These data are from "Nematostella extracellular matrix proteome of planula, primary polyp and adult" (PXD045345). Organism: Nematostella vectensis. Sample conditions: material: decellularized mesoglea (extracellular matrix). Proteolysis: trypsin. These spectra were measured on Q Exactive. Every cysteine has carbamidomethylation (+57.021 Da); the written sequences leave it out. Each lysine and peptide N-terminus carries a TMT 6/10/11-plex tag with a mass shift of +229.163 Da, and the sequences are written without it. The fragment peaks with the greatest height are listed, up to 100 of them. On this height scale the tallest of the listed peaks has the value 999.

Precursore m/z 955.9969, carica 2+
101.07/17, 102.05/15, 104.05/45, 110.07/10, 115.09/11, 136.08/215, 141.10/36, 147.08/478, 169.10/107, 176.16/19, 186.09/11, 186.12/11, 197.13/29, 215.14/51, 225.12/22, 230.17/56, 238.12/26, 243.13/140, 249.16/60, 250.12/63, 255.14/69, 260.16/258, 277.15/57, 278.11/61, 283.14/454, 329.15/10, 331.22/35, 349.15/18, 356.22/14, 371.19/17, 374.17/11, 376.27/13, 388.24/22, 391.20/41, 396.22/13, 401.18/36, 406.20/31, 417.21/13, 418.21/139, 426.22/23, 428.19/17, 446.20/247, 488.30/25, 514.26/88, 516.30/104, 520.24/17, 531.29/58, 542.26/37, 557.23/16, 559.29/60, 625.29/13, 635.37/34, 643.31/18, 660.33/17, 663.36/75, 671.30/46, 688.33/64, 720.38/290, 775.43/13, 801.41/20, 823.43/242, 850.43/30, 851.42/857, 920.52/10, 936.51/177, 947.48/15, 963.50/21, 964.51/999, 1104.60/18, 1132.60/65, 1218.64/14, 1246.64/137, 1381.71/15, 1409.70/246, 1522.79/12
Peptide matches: {"TGQFGMIPANYLELQ": "99%"}
Modified residues: only the fixed ones
Precursor error: -1.0 ppm
Matched intensity: 87%
Bond coverage: 14 of 14
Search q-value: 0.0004
Order not shown by the fragments: none
Fragment ions:
147.08,y1
260.16,y2
850.43,y7
947.48,y8
331.22,b1
388.24,b2
516.30,b3
663.36,b4
720.38,b5
851.42,b6
964.51,b7
1132.60,b9
1246.64,b10
1409.70,b11
1522.79,b12
243.13,y2-NH3
371.19,y3-H2O
488.30,a3
635.37,a4
823.43,a6
936.51,a7
1104.60,a9
1218.64,a10
1381.71,a11
141.10,int PA-CO
169.10,int PA
186.09,int GQ
249.16,int YL-CO
250.12,int NY-CO
277.15,int YL
278.11,int NY
283.14,int PAN
349.15,int ANY
356.22,int LEL
391.20,int NYL
396.22,int IPAN
406.20,int YLE
446.20,int PANY
520.24,int NYLE
559.29,int PANYL
688.33,int PANYLE
101.07,imm. Q
102.05,imm. E
104.05,imm. M
136.08,imm. Y
230.17,whole tag